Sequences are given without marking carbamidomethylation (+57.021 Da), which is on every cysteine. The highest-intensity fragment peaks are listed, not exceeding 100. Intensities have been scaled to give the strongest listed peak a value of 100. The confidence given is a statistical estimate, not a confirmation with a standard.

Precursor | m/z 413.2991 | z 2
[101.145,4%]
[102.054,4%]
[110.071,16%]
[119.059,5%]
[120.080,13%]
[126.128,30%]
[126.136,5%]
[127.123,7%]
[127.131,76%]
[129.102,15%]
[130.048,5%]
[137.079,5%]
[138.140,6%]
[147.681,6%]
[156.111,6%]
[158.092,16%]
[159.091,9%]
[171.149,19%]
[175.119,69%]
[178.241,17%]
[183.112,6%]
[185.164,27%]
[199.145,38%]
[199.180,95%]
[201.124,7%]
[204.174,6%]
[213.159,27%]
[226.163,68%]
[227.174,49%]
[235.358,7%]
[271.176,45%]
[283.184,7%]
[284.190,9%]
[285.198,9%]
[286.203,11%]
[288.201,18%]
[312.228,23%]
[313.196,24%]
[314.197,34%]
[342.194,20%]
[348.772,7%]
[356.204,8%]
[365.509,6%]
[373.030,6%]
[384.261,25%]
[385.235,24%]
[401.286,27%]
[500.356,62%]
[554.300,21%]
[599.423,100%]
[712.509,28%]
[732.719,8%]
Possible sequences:
1) ILVVLLR: 50%
2) LLVVLLR: 50%
The I/L forms fit the peaks equally well.
Ion assignments for the first candidate: y1 175.119, y2 288.201, y3 401.286, y4 500.356, y5 599.423, y6 712.509, b2 227.174, y1-NH3 158.092, y2-NH3 271.176, y3-NH3 384.261, a2 199.180, int(VV-CO) 171.149, int(LV-CO) 185.164, int(VV) 199.145, int(LV) 213.159, int(LVV) 312.228

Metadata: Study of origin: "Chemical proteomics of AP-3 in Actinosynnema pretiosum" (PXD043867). The sample derives from Actinosynnema pretiosum. The sample: strain: ATCC 31280; material: mycelium cell lysate; genotype: wild type; extract: photoaffinity probe pull-down, streptavidin enrichment; tmt mix: dead-YNE control probe (126) and QG-YNE AP-3 probe (127). Cleaved with trypsin. Fragmentation: HCD; instrument: Orbitrap Fusion Lumos.